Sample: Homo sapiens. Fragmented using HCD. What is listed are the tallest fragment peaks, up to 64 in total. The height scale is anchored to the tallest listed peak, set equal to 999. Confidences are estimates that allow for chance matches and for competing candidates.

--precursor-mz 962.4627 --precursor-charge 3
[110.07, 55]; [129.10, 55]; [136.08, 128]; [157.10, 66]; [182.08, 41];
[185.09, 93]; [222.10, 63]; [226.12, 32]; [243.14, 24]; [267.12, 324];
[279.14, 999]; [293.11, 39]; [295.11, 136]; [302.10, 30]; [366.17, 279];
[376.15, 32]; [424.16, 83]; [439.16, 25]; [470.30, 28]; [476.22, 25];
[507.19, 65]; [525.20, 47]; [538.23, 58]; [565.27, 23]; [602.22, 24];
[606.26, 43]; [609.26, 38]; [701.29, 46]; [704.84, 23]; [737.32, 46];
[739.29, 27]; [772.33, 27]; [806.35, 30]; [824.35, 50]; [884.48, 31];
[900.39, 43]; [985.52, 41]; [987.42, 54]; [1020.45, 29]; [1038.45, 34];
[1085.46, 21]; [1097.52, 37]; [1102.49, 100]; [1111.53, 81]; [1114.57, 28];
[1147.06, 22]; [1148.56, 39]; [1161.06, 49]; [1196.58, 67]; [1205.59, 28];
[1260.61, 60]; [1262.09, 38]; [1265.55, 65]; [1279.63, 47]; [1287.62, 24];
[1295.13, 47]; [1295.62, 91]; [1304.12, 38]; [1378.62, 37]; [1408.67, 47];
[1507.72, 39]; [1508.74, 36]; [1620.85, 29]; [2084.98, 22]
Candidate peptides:
  MYETVDEGLKIEVLYGDEHVAQSPY [firm, 99%]
Modifications: none; Calculated mass: 2884.3477 Da; From protein: Protein O-glucosyltransferase 3 (POGLUT3, Q7Z4H8); Protein positions: 106-130; Residues the ladder does not order: M1-Y2, V5-D6, E7-L9, K10-I11, G16-E18
Assigned peaks: y1 182.08, y2 279.14, y3 366.17, y10 1102.49, y11 1265.55, y12 1378.62, b2 295.11, b3 424.16, b4 525.20, b6 739.29, b9 1038.45, b11 1279.63, b12 1408.67, b12++ 704.84, b14 1620.85, b18 2084.98, b19++ 1111.53, b20++ 1161.06, b21++ 1196.58, b22++ 1260.61, b23++ 1304.12, y4-H2O 476.22, y10-NH3 1085.46, y23-NH3++ 1287.62, b4-H2O 507.19, b5-H2O 606.26, b9-H2O 1020.45, b23-H2O++ 1295.13, b23-NH3++ 1295.62, a2 267.12, internal SP-CO 157.10, internal SP 185.09, internal IE 243.14, internal YE 293.11, internal DEG 302.10, internal GDEH 439.16, internal KIEV 470.30, immonium H 110.07, immonium Y 136.08